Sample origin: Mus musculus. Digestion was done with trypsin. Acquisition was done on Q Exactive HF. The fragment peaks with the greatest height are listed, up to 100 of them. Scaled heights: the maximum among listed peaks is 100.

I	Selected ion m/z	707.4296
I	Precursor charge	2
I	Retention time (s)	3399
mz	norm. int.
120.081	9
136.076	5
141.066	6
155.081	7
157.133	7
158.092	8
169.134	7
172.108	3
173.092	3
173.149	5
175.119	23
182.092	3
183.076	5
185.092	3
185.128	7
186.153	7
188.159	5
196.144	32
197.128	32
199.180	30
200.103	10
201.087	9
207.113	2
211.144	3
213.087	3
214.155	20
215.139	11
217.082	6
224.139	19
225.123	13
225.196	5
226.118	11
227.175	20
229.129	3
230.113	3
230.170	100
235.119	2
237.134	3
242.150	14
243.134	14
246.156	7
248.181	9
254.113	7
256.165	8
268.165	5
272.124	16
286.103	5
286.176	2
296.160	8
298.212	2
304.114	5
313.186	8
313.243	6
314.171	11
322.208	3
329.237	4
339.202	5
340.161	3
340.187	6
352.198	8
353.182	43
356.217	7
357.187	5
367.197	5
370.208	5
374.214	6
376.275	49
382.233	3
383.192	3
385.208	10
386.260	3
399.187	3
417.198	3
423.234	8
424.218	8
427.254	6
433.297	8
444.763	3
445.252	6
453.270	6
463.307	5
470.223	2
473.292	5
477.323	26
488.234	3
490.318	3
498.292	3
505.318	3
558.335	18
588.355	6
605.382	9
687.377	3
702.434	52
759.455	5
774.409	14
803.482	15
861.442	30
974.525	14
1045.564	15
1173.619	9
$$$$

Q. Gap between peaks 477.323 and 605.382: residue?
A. That is a gap of 128.059, so it matches glutamine (Q) (residue mass 128.059).

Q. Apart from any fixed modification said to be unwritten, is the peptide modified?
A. Yes - a TMT 6/10/11-plex tag on K11.

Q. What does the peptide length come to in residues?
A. 11 residues long.

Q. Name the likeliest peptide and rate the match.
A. LLEAAITPQTK(tmt)
P(correct): 0.99

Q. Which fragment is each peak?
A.
m/z 230.17: cleaved tag
m/z 702.43: y4
m/z 376.28: y1
m/z 199.18: a2
m/z 477.32: y2
m/z 227.18: b2
m/z 272.12: internal-EAA
m/z 803.48: y5
m/z 314.17: internal-LEA
m/z 385.21: internal-LEAA
m/z 605.38: y3
m/z 256.17: internal-AAI
m/z 296.16: internal-LEA-H2O
m/z 356.22: b3
m/z 254.11: internal-EAA-H2O
m/z 588.36: y3-NH3
m/z 427.25: b4
m/z 268.17: internal-AIT-H2O
m/z 498.29: b5
m/z 286.18: internal-AIT

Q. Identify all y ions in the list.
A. y1, y2, y3, y4 and y5.